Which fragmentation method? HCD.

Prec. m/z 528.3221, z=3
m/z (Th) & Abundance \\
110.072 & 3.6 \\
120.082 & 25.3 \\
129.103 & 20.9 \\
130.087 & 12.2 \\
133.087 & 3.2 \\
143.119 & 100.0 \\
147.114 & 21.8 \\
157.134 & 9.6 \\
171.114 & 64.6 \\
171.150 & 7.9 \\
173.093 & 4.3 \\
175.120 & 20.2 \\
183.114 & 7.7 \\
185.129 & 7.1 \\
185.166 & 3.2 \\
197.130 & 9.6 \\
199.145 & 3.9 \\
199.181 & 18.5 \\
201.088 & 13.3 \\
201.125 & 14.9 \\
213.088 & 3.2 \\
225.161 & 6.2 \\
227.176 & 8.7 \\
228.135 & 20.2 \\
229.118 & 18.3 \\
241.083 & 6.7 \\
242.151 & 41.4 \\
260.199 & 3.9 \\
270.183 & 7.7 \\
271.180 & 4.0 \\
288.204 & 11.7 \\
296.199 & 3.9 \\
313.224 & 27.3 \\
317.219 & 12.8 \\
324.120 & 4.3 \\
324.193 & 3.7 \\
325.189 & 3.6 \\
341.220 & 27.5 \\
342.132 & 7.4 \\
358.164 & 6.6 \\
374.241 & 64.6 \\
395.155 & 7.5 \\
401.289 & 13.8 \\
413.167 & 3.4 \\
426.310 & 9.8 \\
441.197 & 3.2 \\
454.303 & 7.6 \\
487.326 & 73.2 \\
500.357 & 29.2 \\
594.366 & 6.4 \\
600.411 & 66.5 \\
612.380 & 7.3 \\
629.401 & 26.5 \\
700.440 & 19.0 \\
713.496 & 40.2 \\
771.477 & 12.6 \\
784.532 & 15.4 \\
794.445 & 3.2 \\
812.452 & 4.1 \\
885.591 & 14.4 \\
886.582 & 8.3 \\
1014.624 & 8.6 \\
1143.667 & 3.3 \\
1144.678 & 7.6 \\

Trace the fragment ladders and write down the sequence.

Neutral mass 1581.944 Da (precursor m/z 528.3221, 3+).

y series (read from the C-terminus; start 19.018, water plus a proton):
y1 147.114: +128.096 = K
y2 260.199: +113.085 = L/I
y3 317.219: +57.020 = G
y4 374.241: +57.022 = G
y5 487.326: +113.085 = L/I
y6 600.411: +113.085 = L/I
y7 713.496: +113.085 = L/I
y8 784.532: +71.036 = A
y10 1014.624: +230.092 = maybe E + T, or M + V; order not shown
y11 1143.667: +129.043 = E
Whole peptide (MH+) minus the last y ion: 439.28 = residues not identified by this step

Stepping through the b ions from the N-terminus, beginning from a proton (1.007):
b2 171.114: +170.107 = maybe A + V, or G + L/I; order not shown
b3 242.151: +71.037 = A
b4 341.220: +99.069 = V

Joining the ladders at b 341.220 and y 1143.667: 99.07 = V

Combined: [170.107 Da]AVVE[230.092 Da]ALLLGGLK. These steps give only the mass of each gap. Read L as L or I.

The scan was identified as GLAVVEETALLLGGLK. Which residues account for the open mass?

170.107: GL, 170.106 by calculation
230.092: ET, 230.090 by calculation
Whole peptide: calculated 1581.934 Da, measured 1581.944.

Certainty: almost certain
Matched peaks: 147.11 [y1+], 260.20 [y2+], 317.22 [y3+], 374.24 [y4+], 487.33 [y5+], 600.41 [y6+], 713.50 [y7+], 784.53 [y8+], 1014.62 [y10+], 1143.67 [y11+], 171.11 [b2+], 242.15 [b3+], 341.22 [b4+], 129.10 [y1-H2O+], 130.09 [y1-NH3+], 143.12 [a2+], 313.22 [a4+], 157.13 [int. LA-CO], 171.15 [int. VV-CO], 173.09 [int. TA], 185.13 [int. LA], 199.15 [int. VV], 199.18 [int. LL-CO], 201.13 [int. VE-CO], 227.18 [int. LL], 228.14 [int. LGG], 229.12 [int. VE], 270.18 [int. AVV], 358.16 [int. VEE]